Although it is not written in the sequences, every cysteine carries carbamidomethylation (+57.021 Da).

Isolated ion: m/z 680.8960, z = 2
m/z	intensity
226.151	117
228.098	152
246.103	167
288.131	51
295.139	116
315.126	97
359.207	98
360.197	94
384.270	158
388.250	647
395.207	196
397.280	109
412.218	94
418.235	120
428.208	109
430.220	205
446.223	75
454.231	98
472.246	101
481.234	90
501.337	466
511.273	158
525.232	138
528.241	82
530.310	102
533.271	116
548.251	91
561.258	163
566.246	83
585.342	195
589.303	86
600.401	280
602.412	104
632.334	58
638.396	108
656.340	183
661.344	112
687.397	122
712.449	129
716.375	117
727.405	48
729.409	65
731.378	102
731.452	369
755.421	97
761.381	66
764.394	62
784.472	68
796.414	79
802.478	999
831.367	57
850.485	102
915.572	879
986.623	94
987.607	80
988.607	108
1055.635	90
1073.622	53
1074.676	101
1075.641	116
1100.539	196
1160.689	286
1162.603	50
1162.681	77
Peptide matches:
1. SISSALAMVLLGAK, 50%
2. SISSALAMVILGAK, 50%
The I/L forms fit the peaks equally well.
Precursor neutral mass: 1359.777 Da
Ions assigned, assuming the first:
y4: 388.25
b5-H2O: 428.21
b5: 446.22
y5: 501.34
y6: 600.40
y7: 731.45
b8: 761.38
y8: 802.48
y9: 915.57
y10: 986.62
y11-H2O: 1055.64
y11: 1073.62
y12: 1160.69

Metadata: The biological material was derived from Mus musculus. Recorded for this sample: material: sperm from caudal epididymis; time: 8 weeks old; multiplexed genotypes: Tmem232 knockout and wild type. Digestion: trypsin. Measurements were performed with timsTOF Pro as the instrument. Fragment m/z values are singly charged equivalents where a charge could be assigned, and as recorded otherwise.